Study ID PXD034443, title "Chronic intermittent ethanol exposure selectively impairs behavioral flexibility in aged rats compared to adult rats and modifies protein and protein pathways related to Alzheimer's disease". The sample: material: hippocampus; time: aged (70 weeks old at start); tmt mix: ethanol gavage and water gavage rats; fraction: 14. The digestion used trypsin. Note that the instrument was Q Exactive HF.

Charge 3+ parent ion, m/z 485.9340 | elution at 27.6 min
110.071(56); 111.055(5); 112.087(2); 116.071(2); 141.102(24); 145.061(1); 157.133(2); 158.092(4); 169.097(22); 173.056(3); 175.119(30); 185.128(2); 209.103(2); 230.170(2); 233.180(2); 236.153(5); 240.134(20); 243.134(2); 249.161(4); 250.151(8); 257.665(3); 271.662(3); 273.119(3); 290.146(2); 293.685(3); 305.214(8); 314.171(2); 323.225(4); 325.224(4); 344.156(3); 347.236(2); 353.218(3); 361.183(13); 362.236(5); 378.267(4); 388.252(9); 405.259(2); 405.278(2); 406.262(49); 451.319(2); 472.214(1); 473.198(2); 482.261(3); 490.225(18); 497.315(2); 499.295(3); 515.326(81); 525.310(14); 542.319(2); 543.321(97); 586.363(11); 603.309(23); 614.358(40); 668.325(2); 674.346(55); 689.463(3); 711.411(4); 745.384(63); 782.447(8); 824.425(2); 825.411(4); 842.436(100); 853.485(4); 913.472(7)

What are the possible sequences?
[TMTpro]-THAPAALEADR [0.99]

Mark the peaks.
110.071 is imm. H; 112.087 is imm. R-NH3; 141.102 is internal AP-CO; 157.133 is internal AL-CO; 158.092 is y1-NH3; 169.097 is internal AP; 175.119 is y1; 185.128 is internal AL; 209.103 is internal HA; 240.134 is internal APA; 243.134 is internal LE; 273.119 is y2-NH3; 290.146 is y2; 305.214 is whole tag; 314.171 is internal ALE; 344.156 is y3-NH3; 353.218 is internal PAAL; 361.183 is y3; 378.267 is a1; 406.262 is b1; 472.214 is y4-H2O; 473.198 is y4-NH3; 482.261 is internal PAALE; 490.225 is y4; 515.326 is a2; 525.310 is b2-H2O; 543.321 is b2; 586.363 is a3; 603.309 is y5; 614.358 is b3; 674.346 is y6; 711.411 is b4; 745.384 is y7; 782.447 is b5; 824.425 is y8-H2O; 825.411 is y8-NH3; 842.436 is y8; 853.485 is b6; 913.472 is y9